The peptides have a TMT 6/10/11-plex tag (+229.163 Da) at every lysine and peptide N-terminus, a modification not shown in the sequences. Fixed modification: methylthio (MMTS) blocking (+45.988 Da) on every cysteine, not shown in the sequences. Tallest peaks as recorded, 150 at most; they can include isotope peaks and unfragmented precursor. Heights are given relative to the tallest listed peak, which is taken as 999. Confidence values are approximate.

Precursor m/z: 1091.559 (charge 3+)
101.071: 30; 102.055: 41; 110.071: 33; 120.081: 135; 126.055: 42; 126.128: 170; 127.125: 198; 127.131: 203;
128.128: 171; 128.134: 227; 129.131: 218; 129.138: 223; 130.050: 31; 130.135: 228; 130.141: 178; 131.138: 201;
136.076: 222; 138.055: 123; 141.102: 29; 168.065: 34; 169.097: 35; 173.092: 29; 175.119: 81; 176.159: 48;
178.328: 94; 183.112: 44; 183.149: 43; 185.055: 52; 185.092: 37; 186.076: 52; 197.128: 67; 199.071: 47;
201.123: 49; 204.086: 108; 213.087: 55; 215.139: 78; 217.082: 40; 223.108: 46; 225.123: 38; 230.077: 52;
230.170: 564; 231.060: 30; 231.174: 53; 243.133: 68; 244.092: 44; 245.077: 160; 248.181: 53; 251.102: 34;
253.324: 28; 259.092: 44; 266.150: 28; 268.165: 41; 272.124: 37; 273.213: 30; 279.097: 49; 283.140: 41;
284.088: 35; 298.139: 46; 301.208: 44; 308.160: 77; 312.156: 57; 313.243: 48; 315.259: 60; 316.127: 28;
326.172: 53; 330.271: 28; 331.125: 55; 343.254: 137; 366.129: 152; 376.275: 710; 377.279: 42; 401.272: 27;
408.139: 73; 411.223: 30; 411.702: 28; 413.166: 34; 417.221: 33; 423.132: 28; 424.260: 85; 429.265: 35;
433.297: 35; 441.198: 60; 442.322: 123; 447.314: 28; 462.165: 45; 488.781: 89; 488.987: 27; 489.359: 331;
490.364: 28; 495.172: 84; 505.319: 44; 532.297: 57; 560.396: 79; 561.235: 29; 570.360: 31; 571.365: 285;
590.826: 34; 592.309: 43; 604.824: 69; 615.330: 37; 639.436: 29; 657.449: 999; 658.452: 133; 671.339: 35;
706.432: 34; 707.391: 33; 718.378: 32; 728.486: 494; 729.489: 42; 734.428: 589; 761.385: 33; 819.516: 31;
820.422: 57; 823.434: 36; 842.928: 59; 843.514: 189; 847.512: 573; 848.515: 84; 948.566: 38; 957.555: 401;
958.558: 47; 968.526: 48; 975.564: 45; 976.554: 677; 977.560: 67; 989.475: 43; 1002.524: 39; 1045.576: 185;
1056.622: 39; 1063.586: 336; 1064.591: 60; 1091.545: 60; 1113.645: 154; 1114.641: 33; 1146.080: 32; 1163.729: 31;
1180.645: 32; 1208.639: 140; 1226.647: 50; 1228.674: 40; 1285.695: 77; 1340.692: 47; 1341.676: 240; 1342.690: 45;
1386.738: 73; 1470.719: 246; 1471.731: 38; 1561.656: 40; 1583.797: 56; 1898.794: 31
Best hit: IVEYLQ(deam)SYDEITAMTGDGVNDAPALK (prob. 0.99)
Elemental formula: C139[13C]8H232N30[15N]2O49S; Matched intensity: 77%; Bonds covered: 23 of 25; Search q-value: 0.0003; Source protein: Sarcoplasmic/endoplasmic reticulum calcium ATPase 1 (Atp2a1, Q8R429); Position in protein: 687-712; Protein's organism: Mus musculus
Interpreted peaks:
102.055: immonium E
126.128: reporter
127.125: reporter
127.131: reporter
128.128: reporter
128.134: reporter
129.131: reporter
129.138: reporter
130.135: reporter
130.141: reporter
131.138: reporter
136.076: immonium Y
141.102: AP-CO internal
169.097: AP internal
173.092: TA internal
197.128: IT-H2O internal
199.071: Q(deam)S-H2O internal
215.139: IT internal
217.082: Q(deam)S internal
223.108: SY-CO internal
230.077: ND internal
230.170: intact tag
231.174: intact tag M+1
243.133: LQ(deam) internal
245.077: DE internal
251.102: SY internal
272.124: DGV internal
279.097: YD internal
315.259: a1
331.125: TGDG internal
343.254: b1
366.129: SYD internal
376.275: y1
377.279: y1 M+1
408.139: YDE internal
442.322: b2
489.359: y2
490.364: y2 M+1
495.172: Q(deam)SYD internal
560.396: y3
571.365: b3
639.436: y4-H2O
657.449: y4
658.452: y4 M+1
706.432: a4
728.486: y5
729.489: y5 M+1
734.428: b4
819.516: a5
843.514: y6
847.512: b5
848.515: b5 M+1
957.555: y7
958.558: y7 M+1
976.554: b6
977.560: b6 M+1
1045.576: b7-H2O
1056.622: y8
1063.586: b7
1064.591: b7 M+1
1113.645: y9
1114.641: y9 M+1
1208.639: b8-H2O
1226.647: b8
1228.674: y10
1285.695: y11
1341.676: b9
1342.690: b9 M+1
1386.738: y12
1470.719: b10
1471.731: b10 M+1
1583.797: b11

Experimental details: Species of origin: Mus musculus. Sample details: strain: C57BL/6J; material: quadriceps muscle; extract: TiO2 phosphopeptide enrichment (acetyl-lysine flow-through); sex: male; mixed groups: young, aged, aged + Corylin, pooled reference. The protein sample was treated with trypsin for digestion. Mass spectrometer used: Orbitrap Fusion Lumos.